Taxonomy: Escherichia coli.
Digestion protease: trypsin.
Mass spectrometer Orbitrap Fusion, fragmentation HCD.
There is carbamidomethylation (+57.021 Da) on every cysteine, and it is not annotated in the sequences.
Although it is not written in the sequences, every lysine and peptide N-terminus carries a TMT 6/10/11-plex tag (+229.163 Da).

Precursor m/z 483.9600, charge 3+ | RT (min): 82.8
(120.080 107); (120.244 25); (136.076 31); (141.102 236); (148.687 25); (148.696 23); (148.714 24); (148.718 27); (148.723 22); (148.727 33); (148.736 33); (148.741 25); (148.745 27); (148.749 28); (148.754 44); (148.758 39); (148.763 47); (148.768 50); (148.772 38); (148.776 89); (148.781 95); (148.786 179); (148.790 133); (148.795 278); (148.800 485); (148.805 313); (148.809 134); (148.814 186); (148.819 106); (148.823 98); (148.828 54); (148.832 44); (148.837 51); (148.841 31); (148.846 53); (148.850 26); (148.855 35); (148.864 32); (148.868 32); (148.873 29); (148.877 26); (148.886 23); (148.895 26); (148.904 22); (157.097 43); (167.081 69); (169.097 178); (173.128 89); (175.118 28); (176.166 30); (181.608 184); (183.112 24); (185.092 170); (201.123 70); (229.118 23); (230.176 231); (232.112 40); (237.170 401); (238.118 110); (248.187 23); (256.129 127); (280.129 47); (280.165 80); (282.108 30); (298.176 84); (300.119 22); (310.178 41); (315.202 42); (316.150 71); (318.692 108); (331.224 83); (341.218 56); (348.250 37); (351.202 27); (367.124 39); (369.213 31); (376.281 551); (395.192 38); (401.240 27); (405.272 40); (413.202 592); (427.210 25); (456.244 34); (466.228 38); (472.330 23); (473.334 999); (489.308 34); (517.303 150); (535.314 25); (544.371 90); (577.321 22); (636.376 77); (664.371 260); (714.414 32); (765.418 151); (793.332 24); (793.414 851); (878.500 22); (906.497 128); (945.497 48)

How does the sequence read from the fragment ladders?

The precursor ion (m/z 483.9600, charge 3+) has a neutral mass of 1448.858 Da.

Series: y; read from: C-terminus; start: water plus a proton (19.018):
y1 376.281: +357.263 = K(+229.16)
y2 473.334: +97.053 = P
y3 544.371: +71.037 = A
Taking the last y ion from MH+ leaves 905.49 = an unresolved gap

b ladder from the N-terminus, baseline proton = 1.007:
b1 331.224: +330.217 = T with the terminal +229.16
b2 517.303: +186.079 = W
b3 664.371: +147.068 = F
b4 793.414: +129.043 = E
b5 906.497: +113.083 = L/I
Remaining mass between the last b ion and MH+ - H2O: 525.36 = an unresolved gap

The matched peptide is TWFELAPK, calculated mass 1448.843 Da. The steps do not tell L from I, so the letters chosen there are not shown by the ladders.

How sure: 99%
Fragment annotation: Imm-F (120.080), y2²⁺ (237.170), b1 (331.224), y1 (376.281), y2 (473.334), a2 (489.308), b2 (517.303), y3 (544.371), a3 (636.376), b3 (664.371), a4 (765.418), b4 (793.414), b5 (906.497)